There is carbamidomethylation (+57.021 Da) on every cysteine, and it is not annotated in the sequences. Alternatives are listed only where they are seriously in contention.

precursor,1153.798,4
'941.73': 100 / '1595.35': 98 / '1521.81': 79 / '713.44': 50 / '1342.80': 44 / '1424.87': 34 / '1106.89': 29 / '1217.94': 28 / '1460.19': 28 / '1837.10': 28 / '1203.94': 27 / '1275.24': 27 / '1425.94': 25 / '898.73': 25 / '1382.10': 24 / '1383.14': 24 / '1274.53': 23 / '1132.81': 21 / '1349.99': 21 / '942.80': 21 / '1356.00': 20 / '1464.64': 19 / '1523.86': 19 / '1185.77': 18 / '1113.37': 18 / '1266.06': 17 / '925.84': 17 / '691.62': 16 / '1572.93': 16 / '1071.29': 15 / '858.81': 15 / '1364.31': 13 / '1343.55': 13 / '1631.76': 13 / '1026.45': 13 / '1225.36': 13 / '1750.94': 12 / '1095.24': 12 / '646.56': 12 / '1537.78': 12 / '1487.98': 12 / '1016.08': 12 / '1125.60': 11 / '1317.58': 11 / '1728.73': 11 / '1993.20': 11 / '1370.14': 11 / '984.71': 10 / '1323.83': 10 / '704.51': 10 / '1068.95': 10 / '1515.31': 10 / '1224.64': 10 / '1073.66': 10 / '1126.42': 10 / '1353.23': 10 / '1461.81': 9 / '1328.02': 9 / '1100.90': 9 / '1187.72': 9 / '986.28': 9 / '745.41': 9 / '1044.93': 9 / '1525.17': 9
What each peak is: 646.56 y6; 745.41 y7; 941.73 y9; 1328.02 y13; 1424.87 y14; 1461.81 y26^2; 1370.14 y36^3; 1217.94 b20^2; 1274.53 b21^2; 1317.58 b22^2; 1382.10 b23^2; 942.80 y9+i; 1425.94 y14+i
Interpretation: CDMVDDEELLELVEMEVRDLLSEYDFPGDDVPVVK(+43.01)GSALK
Estimated confidence: 35%
Lower-ranked matches: CDMVDDEELLELVEMEVRDLLSEYDFPGDDVPVVKGSALK(+43.01) (5%)
Too few site-determining ions to place the modification firmly.
Neutral mass: 4611.163 Da

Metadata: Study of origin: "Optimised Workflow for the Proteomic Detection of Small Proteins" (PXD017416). The specimen is from Bacillus subtilis subsp. subtilis str. 168. Recorded for this sample: strain: 168 trp+; material: cells; extract: Lys-C digest; method: LTQ Orbitrap Elite, CID. The fragmentation method was CID. Fragments were measured at unit resolution, so match them within 0.5 m/z.